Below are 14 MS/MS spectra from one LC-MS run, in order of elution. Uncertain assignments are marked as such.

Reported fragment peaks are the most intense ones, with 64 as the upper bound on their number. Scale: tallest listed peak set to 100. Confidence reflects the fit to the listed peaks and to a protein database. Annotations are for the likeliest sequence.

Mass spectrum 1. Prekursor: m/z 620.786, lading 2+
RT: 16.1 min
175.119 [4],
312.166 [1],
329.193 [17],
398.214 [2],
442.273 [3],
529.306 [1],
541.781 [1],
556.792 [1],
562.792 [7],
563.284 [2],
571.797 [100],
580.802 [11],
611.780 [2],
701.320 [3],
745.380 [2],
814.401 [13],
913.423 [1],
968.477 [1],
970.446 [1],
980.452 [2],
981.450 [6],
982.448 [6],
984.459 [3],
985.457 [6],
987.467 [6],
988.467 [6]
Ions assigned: 175.119 y(1)+ +R, 329.193 y(3)+ +PG, 442.273 b(1)+ +(tmtpro)-H, 529.306 b(2)+ +S, 745.380 b(4)+ +SE, 312.166 y(3)-NH3+, 398.214 y(4)-H3PO4+, 701.320 y(7)-H3PO4+, 814.401 b(5)-H3PO4+, 968.477 b(7)-H3PO4+, 571.797 precursor-H3PO4++, 611.780 precursor-H2O++
Likeliest peptide: (tmtpro)-HSSES(ph)PGR [99%]

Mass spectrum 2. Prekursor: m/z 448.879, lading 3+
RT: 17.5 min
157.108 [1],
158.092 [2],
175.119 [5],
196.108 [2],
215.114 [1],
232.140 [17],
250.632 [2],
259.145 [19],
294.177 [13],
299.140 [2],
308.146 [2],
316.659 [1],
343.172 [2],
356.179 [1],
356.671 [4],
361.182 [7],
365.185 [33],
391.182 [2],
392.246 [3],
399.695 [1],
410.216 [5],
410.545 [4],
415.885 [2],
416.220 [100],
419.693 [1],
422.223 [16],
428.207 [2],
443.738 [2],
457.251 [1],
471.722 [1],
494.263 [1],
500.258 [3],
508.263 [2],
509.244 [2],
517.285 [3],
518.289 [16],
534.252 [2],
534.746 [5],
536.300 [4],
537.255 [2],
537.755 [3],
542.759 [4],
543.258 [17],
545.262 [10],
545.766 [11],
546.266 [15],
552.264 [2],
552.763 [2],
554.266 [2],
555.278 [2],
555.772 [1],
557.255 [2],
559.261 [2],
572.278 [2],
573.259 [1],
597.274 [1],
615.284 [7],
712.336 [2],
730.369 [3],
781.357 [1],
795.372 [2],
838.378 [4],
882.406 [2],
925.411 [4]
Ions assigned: 175.119 y(1)+ +R, 232.140 y(2)+ +G, 361.182 y(3)+ +E, 517.285 y(4)+ +R, 259.145 y(4)++, 316.659 y(5)++ +D, 365.185 y(6)++ +P, 392.246 b(1)+ +(tmtpro)-S, 157.108 y(1)-H2O+, 158.092 y(1)-NH3+, 215.114 y(2)-NH3+, 343.172 y(3)-H2O+, 500.258 y(4)-NH3+, 250.632 y(4)-NH3++, 615.284 y(5)-NH3+, 308.146 y(5)-NH3++, 712.336 y(6)-NH3+, 356.179 y(6)-H2O++, 356.671 y(6)-NH3++, 399.695 y(7)-H3PO4++, 428.207 y(8)-H3PO4++, 518.289 b(3)-H3PO4+, 730.369 b(5)-H3PO4+, 443.738 b(6)-H3PO4++, 508.263 b(7)-H3PO4++, 416.220 precursor-H3PO4+++
Likeliest peptide: (tmtpro)-SGS(ph)PDREGR [99%]

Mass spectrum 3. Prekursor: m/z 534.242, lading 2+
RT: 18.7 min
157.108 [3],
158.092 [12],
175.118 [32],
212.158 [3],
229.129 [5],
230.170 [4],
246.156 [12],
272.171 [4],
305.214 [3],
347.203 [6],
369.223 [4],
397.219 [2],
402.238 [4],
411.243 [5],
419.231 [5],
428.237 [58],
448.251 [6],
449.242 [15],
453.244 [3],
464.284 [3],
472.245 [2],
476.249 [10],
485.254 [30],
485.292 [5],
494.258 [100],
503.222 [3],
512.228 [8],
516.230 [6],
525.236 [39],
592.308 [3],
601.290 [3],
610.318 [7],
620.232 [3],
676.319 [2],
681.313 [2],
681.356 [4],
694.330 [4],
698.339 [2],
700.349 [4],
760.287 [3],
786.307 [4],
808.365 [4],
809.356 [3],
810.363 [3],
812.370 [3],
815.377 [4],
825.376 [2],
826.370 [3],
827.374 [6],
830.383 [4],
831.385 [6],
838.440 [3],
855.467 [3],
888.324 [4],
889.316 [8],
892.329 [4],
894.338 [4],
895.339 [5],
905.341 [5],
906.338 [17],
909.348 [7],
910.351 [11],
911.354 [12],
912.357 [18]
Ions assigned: nothing assigned
Likeliest peptide: none found

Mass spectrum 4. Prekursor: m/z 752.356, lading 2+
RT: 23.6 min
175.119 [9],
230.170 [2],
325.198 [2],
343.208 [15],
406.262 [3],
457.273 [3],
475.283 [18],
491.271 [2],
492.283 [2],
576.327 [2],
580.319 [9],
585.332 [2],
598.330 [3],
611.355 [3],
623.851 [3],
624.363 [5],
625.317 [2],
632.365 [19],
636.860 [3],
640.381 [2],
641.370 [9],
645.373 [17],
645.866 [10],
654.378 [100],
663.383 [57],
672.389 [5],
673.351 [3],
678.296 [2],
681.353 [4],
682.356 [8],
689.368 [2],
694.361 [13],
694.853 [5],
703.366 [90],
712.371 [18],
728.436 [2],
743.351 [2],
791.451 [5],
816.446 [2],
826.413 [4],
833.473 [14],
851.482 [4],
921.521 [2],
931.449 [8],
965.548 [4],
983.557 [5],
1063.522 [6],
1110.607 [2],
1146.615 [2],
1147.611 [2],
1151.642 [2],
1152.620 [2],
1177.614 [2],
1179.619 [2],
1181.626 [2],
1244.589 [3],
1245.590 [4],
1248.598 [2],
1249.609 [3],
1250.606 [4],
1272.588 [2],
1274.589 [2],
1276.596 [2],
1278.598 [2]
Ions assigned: 175.119 y(1)+ +R, 343.208 y(3)+ +PA, 678.296 y(6)+ +PAS(ph), 931.449 y(8)+ +PR, 406.262 b(1)+ +(tmtpro)-T, 826.413 b(4)+ +S(ph)PR, 325.198 y(3)-H2O+, 580.319 y(6)-H3PO4+, 833.473 y(8)-H3PO4+, 475.283 b(2)-H3PO4+, 728.436 b(4)-H3PO4+, 1063.522 b(7)-H3PO4+, 703.366 precursor-H3PO4++, 743.351 precursor-H2O++
Likeliest peptide: (tmtpro)-TS(ph)PRPAS(ph)PAR [99%]

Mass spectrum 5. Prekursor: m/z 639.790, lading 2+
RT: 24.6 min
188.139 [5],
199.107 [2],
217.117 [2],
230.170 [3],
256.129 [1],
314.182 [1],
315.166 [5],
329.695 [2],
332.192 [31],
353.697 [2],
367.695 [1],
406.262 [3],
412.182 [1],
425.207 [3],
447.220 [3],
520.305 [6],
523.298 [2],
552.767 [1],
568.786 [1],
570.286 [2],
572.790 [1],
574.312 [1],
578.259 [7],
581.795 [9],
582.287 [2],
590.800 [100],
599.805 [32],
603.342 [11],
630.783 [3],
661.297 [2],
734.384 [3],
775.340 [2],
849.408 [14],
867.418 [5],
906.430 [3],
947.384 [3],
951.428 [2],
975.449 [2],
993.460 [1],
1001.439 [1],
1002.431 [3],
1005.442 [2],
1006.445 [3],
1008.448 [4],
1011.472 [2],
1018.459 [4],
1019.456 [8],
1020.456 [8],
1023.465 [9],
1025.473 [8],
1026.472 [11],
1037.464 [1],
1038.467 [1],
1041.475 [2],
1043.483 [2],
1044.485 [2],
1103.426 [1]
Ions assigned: nothing assigned
Likeliest peptide: not identified

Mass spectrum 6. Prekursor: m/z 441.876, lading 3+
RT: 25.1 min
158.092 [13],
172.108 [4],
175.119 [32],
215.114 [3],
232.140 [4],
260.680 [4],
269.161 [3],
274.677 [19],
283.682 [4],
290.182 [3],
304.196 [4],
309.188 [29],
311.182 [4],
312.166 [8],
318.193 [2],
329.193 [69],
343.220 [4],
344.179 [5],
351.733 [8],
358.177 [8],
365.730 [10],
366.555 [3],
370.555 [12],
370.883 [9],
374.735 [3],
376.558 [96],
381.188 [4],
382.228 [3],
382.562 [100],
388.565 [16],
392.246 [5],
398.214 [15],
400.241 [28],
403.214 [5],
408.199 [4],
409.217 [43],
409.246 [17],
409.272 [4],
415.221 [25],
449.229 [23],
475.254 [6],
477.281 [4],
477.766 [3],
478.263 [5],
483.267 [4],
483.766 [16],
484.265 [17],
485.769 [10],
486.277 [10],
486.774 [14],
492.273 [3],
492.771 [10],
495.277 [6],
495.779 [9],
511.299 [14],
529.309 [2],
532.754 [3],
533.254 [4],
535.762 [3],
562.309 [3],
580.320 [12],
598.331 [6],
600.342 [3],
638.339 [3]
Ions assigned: 175.119 y(1)+ +R, 232.140 y(2)+ +G, 329.193 y(3)+ +P, 392.246 b(1)+ +(tmtpro)-S, 274.677 b(2)++ +R, 358.177 b(3)++ +S(ph), 158.092 y(1)-NH3+, 215.114 y(2)-NH3+, 311.182 y(3)-H2O+, 312.166 y(3)-NH3+, 398.214 y(4)-H3PO4+, 511.299 y(5)-H3PO4+, 309.188 b(3)-H3PO4++, 365.730 b(4)-H3PO4++, 449.229 b(5)-H3PO4++, 409.217 precursor-H3PO4+++
Likeliest peptide: (tmtpro)-SRS(ph)LS(ph)PGR [85%]; or (tmtpro)-S(ph)RSLS(ph)PGR [10%]
The fragments leave the site open.

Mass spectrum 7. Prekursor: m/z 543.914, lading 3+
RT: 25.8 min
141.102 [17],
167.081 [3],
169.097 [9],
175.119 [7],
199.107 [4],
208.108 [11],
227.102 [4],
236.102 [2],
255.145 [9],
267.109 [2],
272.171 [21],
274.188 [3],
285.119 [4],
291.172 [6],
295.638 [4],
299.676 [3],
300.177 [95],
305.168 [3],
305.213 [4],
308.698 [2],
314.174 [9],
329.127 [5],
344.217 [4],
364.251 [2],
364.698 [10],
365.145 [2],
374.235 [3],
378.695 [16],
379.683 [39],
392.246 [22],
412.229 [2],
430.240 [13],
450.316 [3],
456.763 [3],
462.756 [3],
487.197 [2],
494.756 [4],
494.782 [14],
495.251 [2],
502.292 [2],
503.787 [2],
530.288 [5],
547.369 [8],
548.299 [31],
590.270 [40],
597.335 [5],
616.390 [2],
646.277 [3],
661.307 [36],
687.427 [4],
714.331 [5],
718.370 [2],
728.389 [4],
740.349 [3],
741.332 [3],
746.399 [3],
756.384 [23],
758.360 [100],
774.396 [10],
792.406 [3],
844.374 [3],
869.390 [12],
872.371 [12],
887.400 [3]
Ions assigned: 175.119 y(1)+ +R, 272.171 y(2)+ +P, 430.240 y(4)+ +GT, 590.270 y(5)+ +C(cam), 295.638 y(5)++, 661.307 y(6)+ +A, 758.360 y(7)+ +P, 379.683 y(7)++, 887.400 y(8)+ +E, 392.246 b(1)+ +(tmtpro)-S, 646.277 b(3)+ +SS(ph), 872.371 b(5)+ +PE, 255.145 y(2)-NH3+, 412.229 y(4)-H2O+, 740.349 y(7)-H2O+, 741.332 y(7)-NH3+, 869.390 y(8)-H2O+, 548.299 b(3)-H3PO4+, 774.396 b(5)-H3PO4+, 364.251 a(1)+, 844.374 a(5)+, 141.102 PA-CO internal, 169.097 PA internal, 199.107 TP internal, 227.102 PE internal, 329.127 PAC(cam) internal, 487.197 PAC(cam)GT internal, 305.213 whole tag
Likeliest peptide: (tmtpro)-SSS(ph)PEPAC(cam)GTPR [75%]; or (tmtpro)-SS(ph)SPEPAC(cam)GTPR [25%]
The fragments leave the site open.

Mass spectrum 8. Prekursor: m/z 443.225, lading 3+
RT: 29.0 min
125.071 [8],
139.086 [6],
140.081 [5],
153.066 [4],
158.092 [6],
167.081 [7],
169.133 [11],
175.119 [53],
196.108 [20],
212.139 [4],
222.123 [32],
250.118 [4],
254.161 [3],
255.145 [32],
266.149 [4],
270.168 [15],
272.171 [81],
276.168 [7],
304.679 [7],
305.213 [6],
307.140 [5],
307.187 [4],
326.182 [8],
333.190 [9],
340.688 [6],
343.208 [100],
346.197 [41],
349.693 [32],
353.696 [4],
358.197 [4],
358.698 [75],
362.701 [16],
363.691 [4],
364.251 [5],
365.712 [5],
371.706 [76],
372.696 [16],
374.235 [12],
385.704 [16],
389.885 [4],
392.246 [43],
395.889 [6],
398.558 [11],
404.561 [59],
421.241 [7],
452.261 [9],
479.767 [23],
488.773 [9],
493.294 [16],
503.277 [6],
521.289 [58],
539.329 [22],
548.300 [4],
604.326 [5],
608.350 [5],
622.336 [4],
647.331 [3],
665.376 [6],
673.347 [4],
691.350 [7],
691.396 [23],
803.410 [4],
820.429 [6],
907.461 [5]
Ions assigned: 175.119 y(1)+ +R, 272.171 y(2)+ +P, 343.208 y(3)+ +A, 539.329 y(5)+ +PV, 270.168 y(5)++, 392.246 b(1)+ +(tmtpro)-S, 521.289 b(2)+ +E, 622.336 b(3)+ +T, 158.092 y(1)-NH3+, 254.161 y(2)-H2O+, 255.145 y(2)-NH3+, 326.182 y(3)-NH3+, 608.350 y(6)-H3PO4+, 304.679 y(6)-H3PO4++, 503.277 b(2)-H2O+, 604.326 b(3)-H2O+, 364.251 a(1)+, 493.294 a(2)+, 305.213 whole tag
Likeliest peptide: (tmtpro)-SETS(ph)PVAPR [99%]

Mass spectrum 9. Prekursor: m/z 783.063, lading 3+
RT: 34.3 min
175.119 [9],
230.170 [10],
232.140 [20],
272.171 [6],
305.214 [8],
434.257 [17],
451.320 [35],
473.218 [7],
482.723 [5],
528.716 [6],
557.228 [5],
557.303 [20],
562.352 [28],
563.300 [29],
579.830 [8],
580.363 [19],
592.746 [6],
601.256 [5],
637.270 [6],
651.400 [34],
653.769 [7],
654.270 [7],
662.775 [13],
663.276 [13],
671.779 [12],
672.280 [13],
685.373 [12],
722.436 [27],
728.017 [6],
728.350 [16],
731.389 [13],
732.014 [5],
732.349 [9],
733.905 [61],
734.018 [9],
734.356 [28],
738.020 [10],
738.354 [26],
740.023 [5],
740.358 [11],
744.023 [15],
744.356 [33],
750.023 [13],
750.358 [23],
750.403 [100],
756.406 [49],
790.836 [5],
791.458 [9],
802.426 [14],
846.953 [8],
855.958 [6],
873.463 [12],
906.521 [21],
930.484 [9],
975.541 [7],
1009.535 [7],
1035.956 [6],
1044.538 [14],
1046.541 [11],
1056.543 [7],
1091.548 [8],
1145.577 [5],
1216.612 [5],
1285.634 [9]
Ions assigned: 175.119 y(1)+ +R, 232.140 y(2)+ +G, 557.303 y(5)+ +PVE, 579.830 b(7)++, 1091.548 y(10)-H3PO4+, 873.463 y(15)-H3PO4++, 733.905 b(10)-H3PO4++, 846.953 b(12)-H3PO4++, 1009.535 b(15)-H3PO4++, 750.403 precursor-H3PO4+++, 305.214 whole tag
Likeliest peptide: (tmtpro)-QAQEQLRPQT(ph)PEPVEGR [80%]; or anything else [20%]

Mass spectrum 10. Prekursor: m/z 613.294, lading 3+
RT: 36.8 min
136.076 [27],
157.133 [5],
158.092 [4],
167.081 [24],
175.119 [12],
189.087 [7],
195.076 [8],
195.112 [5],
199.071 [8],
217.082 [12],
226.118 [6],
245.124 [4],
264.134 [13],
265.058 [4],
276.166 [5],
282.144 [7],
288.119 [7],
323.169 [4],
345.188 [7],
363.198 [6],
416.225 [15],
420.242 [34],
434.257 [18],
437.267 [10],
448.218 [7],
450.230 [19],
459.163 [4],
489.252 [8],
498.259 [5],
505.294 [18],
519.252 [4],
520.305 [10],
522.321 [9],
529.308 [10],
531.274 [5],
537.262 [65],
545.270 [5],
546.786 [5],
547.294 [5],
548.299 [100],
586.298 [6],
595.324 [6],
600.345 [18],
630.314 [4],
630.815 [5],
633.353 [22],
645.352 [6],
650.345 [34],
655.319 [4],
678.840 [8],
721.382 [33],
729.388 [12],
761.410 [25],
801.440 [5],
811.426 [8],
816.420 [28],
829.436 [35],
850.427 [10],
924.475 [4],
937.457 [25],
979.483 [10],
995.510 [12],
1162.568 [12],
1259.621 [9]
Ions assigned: 175.119 y(1)+ +R, 276.166 y(2)+ +T, 434.257 b(1)+ +(tmtpro)-E, 505.294 b(2)+ +A, 633.353 b(3)+ +Q, 761.410 b(4)+ +Q, 924.475 b(5)+ +Y, 158.092 y(1)-NH3+, 345.188 y(3)-H3PO4+, 416.225 y(4)-H3PO4+, 529.308 y(5)-H3PO4+, 600.345 y(6)-H3PO4+, 729.388 y(7)-H3PO4+, 816.420 y(8)-H3PO4+, 979.483 y(9)-H3PO4+, 288.119 SEA internal, 136.076 imm. Y
Likeliest peptide: (tmtpro)-EAQQYSEALAS(ph)TR [95%]

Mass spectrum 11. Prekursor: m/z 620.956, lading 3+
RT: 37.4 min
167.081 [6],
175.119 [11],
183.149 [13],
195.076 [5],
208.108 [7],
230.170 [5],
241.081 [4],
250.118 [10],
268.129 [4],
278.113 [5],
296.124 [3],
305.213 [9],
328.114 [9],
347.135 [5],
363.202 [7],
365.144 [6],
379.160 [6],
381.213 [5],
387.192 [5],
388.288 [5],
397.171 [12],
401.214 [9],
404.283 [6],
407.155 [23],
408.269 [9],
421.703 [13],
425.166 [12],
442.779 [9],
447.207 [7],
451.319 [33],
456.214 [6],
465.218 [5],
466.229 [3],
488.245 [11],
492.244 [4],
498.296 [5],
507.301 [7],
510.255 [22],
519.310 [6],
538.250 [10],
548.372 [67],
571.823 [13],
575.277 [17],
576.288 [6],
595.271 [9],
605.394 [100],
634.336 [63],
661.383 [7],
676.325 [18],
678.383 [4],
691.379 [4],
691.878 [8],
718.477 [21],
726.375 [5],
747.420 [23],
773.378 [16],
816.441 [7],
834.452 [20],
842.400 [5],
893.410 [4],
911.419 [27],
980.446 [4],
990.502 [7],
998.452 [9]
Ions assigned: 175.119 y(1)+ +R, 401.214 y(3)+ +PE, 488.245 y(4)+ +S, 575.277 y(5)+ +S, 676.325 y(6)+ +T, 773.378 y(7)+ +P, 387.192 y(7)++, 404.283 b(1)+ +(tmtpro)-V, 519.310 b(2)+ +D, 634.336 b(3)+ +D, 747.420 b(4)+ +L, 834.452 b(5)+ +S, 842.400 y(8)-H3PO4+, 421.703 y(8)-H3PO4++, 465.218 y(9)-H3PO4++, 816.441 b(5)-H2O+, 990.502 b(7)-H3PO4+, 305.213 whole tag
Likeliest peptide: (tmtpro)-VDDLSSS(ph)PTSSPER [98%]

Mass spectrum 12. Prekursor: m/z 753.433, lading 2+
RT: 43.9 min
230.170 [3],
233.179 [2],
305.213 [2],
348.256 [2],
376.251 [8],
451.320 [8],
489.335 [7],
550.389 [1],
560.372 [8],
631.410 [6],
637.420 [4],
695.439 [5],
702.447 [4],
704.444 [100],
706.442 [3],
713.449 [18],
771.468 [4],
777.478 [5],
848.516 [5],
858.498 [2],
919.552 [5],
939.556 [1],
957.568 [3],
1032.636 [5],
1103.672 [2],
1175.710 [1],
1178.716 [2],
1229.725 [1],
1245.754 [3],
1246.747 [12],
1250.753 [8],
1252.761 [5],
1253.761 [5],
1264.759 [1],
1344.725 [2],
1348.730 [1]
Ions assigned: 451.320 y(1)+ +K(tmtpro), 550.389 y(2)+ +V, 637.420 y(3)+ +S, 376.251 b(1)+ +(tmtpro)-A, 489.335 b(2)+ +L, 560.372 b(3)+ +A, 631.410 b(4)+ +A, 702.447 b(5)+ +A, 706.442 y(4)-H3PO4+, 777.478 y(5)-H3PO4+, 848.516 y(6)-H3PO4+, 919.552 y(7)-H3PO4+, 1032.636 y(8)-H3PO4+, 771.468 b(6)-H3PO4+, 858.498 b(7)-H3PO4+, 957.568 b(8)-H3PO4+, 348.256 a(1)+, 704.444 precursor-H3PO4++, 305.213 whole tag
Likeliest peptide: (tmtpro)-ALAAAS(ph)SVK(tmtpro) [98%]

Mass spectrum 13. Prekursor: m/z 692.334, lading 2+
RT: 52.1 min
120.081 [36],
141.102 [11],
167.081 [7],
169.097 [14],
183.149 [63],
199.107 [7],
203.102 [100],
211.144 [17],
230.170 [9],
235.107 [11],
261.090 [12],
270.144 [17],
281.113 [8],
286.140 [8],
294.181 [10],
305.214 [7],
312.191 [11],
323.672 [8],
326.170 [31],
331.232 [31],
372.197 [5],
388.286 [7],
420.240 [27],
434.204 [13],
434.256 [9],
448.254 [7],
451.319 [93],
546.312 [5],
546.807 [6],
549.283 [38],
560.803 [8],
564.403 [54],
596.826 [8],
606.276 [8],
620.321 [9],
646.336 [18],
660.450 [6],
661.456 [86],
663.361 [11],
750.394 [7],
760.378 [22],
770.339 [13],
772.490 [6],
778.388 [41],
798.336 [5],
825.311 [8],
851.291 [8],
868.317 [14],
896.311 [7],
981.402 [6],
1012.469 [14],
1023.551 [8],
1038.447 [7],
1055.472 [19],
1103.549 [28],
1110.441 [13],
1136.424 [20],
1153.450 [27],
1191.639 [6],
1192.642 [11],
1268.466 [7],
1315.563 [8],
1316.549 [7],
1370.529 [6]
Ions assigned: 281.113 y(2)+ +FD, 606.276 y(5)+ +PLD, 434.256 b(1)+ +(tmtpro)-E, 620.321 b(3)+ +EG, 778.388 b(5)+ +AS, 1103.549 b(8)+ +PLD, 760.378 b(5)-H2O+, 750.394 a(5)+, 120.081 imm. F, 305.214 whole tag
Likeliest peptide: (tmtpro)-EEGASPLDFD [45%]; or anything else [55%]

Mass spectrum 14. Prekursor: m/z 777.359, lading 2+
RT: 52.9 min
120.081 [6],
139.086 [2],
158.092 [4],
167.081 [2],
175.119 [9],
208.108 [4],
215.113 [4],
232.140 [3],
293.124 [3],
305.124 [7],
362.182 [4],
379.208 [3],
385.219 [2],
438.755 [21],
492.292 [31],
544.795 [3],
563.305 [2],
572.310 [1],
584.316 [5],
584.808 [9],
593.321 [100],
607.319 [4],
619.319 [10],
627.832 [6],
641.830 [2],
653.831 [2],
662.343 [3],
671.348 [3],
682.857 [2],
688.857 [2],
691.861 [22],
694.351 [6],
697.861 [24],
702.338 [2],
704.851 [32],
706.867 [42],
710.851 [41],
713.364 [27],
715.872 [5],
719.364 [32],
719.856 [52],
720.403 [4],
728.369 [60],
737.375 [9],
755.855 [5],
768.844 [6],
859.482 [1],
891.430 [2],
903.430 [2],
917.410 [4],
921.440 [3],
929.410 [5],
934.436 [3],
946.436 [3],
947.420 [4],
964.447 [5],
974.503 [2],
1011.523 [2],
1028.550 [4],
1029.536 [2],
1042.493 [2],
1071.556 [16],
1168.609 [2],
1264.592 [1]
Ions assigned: nothing assigned
Likeliest peptide: unassigned

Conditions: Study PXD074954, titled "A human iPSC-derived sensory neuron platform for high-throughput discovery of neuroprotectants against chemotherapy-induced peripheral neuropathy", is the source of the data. Material from Homo sapiens was analysed. SDS lysis, reduction/alkylation, methanol/chloroform precipitation, Lys-C/trypsin digestion, Fe-NTA phosphopeptide enrichment, TMTpro 18plex labelling, high-pH reversed-phase fractionation into 24 fractions, LC-MS/MS on Orbitrap Ascend. Sample details: run type: fraction series; extract: Fe-NTA phosphopeptide enrichment; fraction: 7. Enzyme: trypsin. Fragmentation by HCD; spectra measured on Orbitrap Ascend.